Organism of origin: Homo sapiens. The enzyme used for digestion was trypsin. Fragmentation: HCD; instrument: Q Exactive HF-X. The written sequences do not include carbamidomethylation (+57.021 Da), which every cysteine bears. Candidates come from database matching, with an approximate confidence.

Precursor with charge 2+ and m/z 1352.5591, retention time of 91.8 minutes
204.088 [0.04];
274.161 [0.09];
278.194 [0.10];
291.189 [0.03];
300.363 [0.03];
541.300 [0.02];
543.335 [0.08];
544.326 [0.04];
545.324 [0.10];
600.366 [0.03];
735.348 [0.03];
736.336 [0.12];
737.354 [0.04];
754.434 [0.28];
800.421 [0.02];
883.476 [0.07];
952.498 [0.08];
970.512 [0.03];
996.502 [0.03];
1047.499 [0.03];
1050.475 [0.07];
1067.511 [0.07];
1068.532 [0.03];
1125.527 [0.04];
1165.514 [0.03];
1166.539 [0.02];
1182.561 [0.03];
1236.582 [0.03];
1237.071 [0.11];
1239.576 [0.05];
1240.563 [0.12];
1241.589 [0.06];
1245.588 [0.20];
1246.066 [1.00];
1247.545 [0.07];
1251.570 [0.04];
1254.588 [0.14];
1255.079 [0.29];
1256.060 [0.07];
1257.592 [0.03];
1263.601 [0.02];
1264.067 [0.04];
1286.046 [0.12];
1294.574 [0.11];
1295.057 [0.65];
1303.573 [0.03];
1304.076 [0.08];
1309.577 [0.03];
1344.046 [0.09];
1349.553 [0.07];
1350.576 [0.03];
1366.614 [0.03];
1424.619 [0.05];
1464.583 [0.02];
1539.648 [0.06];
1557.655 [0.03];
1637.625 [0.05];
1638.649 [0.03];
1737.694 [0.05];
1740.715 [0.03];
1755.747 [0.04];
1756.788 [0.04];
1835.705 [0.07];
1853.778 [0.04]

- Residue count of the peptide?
  The peptide is 23 residues long.

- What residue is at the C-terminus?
  R, that is, arginine.

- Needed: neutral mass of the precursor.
  In daltons, 2703.104, from (m/z − 1.00728) × 2.

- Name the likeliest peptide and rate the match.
  QR[Label:13C(6)]PSYDIFEDS[Phospho]DDS[Phospho]EPGGPPAPR[Label:13C(6)] - 0.99

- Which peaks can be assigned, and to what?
  274.161 (b2-NH3), 278.194 (y2), 291.189 (b2), 543.335 (y5), 600.366 (y6), 735.348 (b6-H2O), 736.336 (b6-NH3), 754.434 (y8), 883.476 (y9), 952.498 (y10-H3PO4), 996.502 (b8-NH3), 1050.475 (y10), 1125.527 (b9-NH3), 1165.514 (y11), 1182.561 (y12-H3PO4), 1239.576 (b10-H2O), 1240.563 (b10-NH3), 1257.592 (b10), 1303.573 (precursor-H3PO4^2), 1304.076 (precursor-H3PO4^2 isotope), 1344.046 (precursor-NH3^2), 1349.553 (y13-H3PO4), 1464.583 (y14-H3PO4), 1637.625 (b13-NH3), 1853.778 (y17-H3PO4)

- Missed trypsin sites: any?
  Count: 0.

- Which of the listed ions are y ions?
  y2, y5, y6, y8, y9, y10 and y11.